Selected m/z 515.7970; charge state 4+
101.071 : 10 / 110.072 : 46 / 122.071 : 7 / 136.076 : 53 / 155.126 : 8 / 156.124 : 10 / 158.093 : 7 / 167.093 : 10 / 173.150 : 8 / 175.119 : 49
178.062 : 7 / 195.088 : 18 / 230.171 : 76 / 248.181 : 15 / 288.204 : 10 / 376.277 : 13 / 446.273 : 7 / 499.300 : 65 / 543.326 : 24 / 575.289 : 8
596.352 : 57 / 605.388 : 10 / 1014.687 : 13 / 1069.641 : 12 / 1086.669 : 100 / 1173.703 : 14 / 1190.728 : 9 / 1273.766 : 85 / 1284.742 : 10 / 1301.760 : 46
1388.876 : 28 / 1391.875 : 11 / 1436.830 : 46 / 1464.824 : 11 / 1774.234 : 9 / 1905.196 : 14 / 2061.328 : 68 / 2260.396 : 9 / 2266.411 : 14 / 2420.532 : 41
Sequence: (tmt)-REK(tmt)VDSQYPPVQR
Probability correct: 0.99
Mods: a TMT 6/10/11-plex tag on the N-terminus and a TMT 6/10/11-plex tag on K3
Elemental formula: C85[13C]8H152N24[15N]2O26
Calculated monoisotopic mass: 2059.1580 Da
Error: +0.4 ppm
Explained intensity: 61%
Backbone bonds with an ion: 6 of 12
Species: Homo sapiens
Ions assigned: 101.071 imm(Q), 136.076 imm(Y), 158.093 y1-NH3, 175.119 y1, 230.171 tag ion, 499.300 y4, 596.352 y5, 1069.641 b5-NH3, 1086.669 b5, 1173.703 b6, 1273.766 a7, 1284.742 b7-NH3, 1301.760 b7, 1436.830 a8, 1464.824 b8

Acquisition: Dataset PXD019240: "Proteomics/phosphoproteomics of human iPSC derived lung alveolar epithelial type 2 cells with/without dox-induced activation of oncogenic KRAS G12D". The sample is from Homo sapiens. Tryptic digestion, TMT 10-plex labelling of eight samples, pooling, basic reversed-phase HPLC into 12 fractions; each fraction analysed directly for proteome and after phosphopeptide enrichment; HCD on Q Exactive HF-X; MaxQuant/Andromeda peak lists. Sample conditions: strain: iPSC line with NKX2-1 GFP and SFTPC tdTomato reporters; material: iPSC-derived alveolar epithelial type 2 cells; genotype: doxycycline-inducible KRAS G12D in AAVS1; extract: whole proteome; tmt mix: doxycycline vs vehicle. The proteins underwent trypsin digestion. Source instrument: Q Exactive HF-X. Charge deconvolution was applied to those fragments whose charge was readable.